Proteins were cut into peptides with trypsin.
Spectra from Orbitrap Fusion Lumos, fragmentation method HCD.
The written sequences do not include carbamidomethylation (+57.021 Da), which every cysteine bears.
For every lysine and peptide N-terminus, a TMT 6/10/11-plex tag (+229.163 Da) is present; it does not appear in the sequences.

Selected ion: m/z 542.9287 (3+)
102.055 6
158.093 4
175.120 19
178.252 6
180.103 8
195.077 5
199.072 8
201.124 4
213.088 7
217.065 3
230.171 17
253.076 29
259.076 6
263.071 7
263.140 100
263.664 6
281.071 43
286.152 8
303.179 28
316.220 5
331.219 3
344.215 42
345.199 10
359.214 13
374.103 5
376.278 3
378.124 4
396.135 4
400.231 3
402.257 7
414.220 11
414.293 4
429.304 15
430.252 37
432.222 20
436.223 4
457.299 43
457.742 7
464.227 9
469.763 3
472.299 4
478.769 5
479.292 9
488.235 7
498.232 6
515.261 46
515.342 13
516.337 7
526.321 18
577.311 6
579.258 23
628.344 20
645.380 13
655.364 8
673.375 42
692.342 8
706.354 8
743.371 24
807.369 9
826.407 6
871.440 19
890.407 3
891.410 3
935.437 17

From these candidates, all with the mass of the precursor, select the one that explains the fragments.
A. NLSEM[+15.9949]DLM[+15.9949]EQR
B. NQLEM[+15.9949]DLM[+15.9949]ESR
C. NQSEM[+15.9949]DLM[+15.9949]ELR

A
Counting the matched b and y ions gives 10 for A, 2 for B and 2 for C.

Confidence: almost certain
Ions assigned: y4-CH4SO = 515.26, b2 = 457.30, b1 = 344.22, b4 = 673.38, y2 = 303.18, y6-CH4SO = 743.37, y4 = 579.26, y5-CH4SO = 628.34, y3 = 432.22, b6-CH4SO = 871.44, y1 = 175.12, b3-H2O = 526.32, whole tag = 230.17, b6 = 935.44, a2 = 429.30, a4 = 645.38, y6 = 807.37, y2-NH3 = 286.15, y5 = 692.34, b4-H2O = 655.36, a3 = 516.34, immonium E = 102.06, a1 = 316.22, y1-NH3 = 158.09, y7-CH4SO isotope = 891.41, y7-CH4SO = 890.41